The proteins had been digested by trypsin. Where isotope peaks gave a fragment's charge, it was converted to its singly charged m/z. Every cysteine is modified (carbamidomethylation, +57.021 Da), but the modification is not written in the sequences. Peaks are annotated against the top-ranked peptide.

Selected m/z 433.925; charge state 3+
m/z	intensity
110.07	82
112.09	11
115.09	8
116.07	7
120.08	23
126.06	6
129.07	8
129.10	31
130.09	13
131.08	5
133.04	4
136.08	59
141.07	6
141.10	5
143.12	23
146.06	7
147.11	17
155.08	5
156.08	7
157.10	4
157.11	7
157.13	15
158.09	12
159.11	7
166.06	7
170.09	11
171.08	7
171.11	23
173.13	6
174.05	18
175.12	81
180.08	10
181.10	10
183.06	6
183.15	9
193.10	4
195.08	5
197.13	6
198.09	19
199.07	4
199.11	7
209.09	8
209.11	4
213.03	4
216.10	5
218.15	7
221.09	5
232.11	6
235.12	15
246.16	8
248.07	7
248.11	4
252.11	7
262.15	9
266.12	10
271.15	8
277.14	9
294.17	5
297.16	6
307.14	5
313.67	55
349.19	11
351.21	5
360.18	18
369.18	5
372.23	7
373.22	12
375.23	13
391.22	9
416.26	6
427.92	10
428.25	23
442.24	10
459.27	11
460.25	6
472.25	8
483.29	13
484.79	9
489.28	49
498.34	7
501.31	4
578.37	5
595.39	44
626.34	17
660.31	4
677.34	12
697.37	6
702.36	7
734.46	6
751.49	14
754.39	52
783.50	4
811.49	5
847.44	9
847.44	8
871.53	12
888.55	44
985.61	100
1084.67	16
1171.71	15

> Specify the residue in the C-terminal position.
Arginine, written R.

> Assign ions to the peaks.
175.12	y1
498.34	y4
595.39	y5
751.49	y6
888.55	y7
985.61	y8
1084.67	y9
1171.71	y10
216.10	b2
157.11	y1-H2O
158.09	y1-NH3
578.37	y5-NH3
734.46	y6-NH3
871.53	y7-NH3
484.79	y8-NH3(2+)
198.09	b2-H2O
199.07	b2-NH3
297.16	b3-H2O
427.92	precursor-H2O(3+)
428.25	precursor-NH3(3+)
351.21	int. RPP
391.22	int. PHR
110.07	Imm-H
112.09	Imm-R-NH3

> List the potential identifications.
QSVPHRPPLLR
Match probability: 0.99
Next best: none

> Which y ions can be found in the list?
y1, y4, y5, y6, y7, y8, y9 and y10.

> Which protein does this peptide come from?
Cleavage and polyadenylation specificity factor subunit 1 isoform X1 (LOC118279119, A0A9R0DVK3, Spodoptera frugiperda), residues 759 to 769 (not unique: other genes encoding it, 1).